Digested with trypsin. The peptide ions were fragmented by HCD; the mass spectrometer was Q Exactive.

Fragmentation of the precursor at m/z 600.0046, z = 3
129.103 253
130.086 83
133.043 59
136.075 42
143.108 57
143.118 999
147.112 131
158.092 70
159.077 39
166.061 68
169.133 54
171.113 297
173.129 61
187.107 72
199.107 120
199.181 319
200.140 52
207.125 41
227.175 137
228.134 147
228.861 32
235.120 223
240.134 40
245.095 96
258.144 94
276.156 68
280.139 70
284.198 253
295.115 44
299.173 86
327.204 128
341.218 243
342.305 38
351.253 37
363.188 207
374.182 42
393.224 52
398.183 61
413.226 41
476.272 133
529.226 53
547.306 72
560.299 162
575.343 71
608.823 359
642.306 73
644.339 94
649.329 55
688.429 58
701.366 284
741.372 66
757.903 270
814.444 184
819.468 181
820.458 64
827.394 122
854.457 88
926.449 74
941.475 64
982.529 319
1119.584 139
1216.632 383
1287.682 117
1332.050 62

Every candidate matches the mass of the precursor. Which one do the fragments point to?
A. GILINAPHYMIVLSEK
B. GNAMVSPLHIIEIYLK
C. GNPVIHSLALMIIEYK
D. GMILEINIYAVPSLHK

Answer: A
Count the b and y ions that match: 19 for A, 1 for B, 1 for C and 1 for D.

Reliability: very strong
Fragment assignments: 129.103 y1-H2O, 130.086 y1-NH3, 136.075 Imm-Y, 143.118 a2, 147.112 y1, 171.113 b2, 199.181 IL-CO internal, 200.140 IN-CO internal, 207.125 PH-CO internal, 227.175 IL internal, 228.134 IN internal, 235.120 PH internal, 258.144 y2-H2O, 276.156 y2, 284.198 b3, 299.173 INA internal, 341.218 LIN internal, 363.188 y3, 398.183 PHY internal, 476.272 y4, 529.226 PHYM internal, 560.299 y9²⁺, 575.343 y5, 608.823 y10²⁺, 642.306 PHYMI internal, 644.339 y11²⁺, 688.429 y6, 701.366 y12²⁺, 741.372 PHYMIV internal, 757.903 y13²⁺, 814.444 y14²⁺, 819.468 y7, 982.529 y8, 1119.584 y9, 1216.632 y10, 1287.682 y11